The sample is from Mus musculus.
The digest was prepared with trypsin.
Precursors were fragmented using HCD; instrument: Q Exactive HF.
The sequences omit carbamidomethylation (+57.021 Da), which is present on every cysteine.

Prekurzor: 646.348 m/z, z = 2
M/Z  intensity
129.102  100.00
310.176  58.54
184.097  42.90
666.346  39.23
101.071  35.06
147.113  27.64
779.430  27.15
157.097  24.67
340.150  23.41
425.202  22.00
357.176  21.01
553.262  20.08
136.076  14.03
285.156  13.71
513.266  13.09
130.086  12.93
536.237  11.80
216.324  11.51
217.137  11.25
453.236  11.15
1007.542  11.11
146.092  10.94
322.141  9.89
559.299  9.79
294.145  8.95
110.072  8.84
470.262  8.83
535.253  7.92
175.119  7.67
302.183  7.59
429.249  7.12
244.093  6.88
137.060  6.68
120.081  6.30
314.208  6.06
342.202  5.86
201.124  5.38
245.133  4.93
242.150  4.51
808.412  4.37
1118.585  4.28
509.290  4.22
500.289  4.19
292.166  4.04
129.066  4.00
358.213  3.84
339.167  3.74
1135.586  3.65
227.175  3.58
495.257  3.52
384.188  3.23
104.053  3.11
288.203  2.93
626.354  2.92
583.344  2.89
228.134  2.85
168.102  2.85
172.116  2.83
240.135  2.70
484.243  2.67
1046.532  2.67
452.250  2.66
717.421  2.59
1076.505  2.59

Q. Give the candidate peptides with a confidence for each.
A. GVQK[Succinyl]ILQDYK [99%]

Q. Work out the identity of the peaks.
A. 101.07: immonium Q, 129.10: a2, 130.09: y1-NH3, 136.08: immonium Y, 147.11: y1, 157.10: b2, 227.18: internal-IL, 228.13: internal-VQ, 242.15: internal-LQ, 244.09: internal-QD, 285.16: b3, 292.17: y2-H2O, 310.18: y2, 314.21: internal-K[Succinyl]I-CO, 342.20: internal-K[Succinyl]I, 357.18: internal-QK[Succinyl], 425.20: y3, 470.26: internal-QK[Succinyl]I, 495.26: b4-H2O, 513.27: b4, 535.25: y4-H2O, 536.24: y4-NH3, 553.26: y4, 559.30: y8-H2O^2+, 583.34: internal-QK[Succinyl]IL, 626.35: b5, 666.35: y5, 779.43: y6, 1007.54: y7

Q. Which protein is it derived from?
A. ATP synthase F(1) complex catalytic subunit beta, mitochondrial (Atp5f1b, P56480), residues 423 to 432.

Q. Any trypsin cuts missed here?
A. No, none.

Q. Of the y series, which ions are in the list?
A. y1, y2, y3, y4, y5, y6 and y7.

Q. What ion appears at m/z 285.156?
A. The signal at m/z 285.156 corresponds to b3, namely the first 3 residues (GVQ), charge 1+.